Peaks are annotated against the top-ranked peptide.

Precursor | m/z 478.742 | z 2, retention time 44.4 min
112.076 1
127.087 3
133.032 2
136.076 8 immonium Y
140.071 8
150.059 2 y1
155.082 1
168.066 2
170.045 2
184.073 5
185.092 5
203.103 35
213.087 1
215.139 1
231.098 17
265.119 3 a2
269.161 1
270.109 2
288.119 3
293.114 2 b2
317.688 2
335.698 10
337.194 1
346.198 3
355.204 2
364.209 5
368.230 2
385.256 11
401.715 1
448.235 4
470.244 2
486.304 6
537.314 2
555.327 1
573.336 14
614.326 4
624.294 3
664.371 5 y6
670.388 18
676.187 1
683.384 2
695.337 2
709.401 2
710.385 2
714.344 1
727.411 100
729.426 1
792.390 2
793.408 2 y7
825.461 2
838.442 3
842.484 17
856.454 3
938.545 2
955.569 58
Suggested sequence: YETKTALM
Estimated confidence: high, 90%
Modified residues: none
Chemical formula: C42H69N9O14S
Theoretical neutral mass: 955.4685 Da
From protein: SUN domain-containing protein 1 (SUN1, O94901)
Position in protein: 634-641
Organism: Homo sapiens
Observed mass: 955.469 Da
Order taken from the database: T3-L7
Another precursor seems to contribute: TEGPSTPRL, charge 2, m/z 479.25; its peaks: 231.098 is b2; 288.119 is b3; 385.256 is y3; 486.304 is y4; 573.336 is y5; 670.388 is y6; 727.411 is y7; 856.454 is y8

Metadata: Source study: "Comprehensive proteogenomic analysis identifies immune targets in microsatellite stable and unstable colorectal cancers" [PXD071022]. Sample from Homo sapiens. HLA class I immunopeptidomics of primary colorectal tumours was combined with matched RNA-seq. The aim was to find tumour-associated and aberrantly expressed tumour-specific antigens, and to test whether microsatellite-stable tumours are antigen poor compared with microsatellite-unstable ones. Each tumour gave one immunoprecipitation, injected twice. Conditions of this sample: material: primary tumor tissue (large intestine); clinical group: mucinous adenocarcinoma; extract: HLA class I peptides (W6/32 immunoprecipitation). Data were acquired on peptides that had not been treated with a protease. Source instrument: Orbitrap Ascend.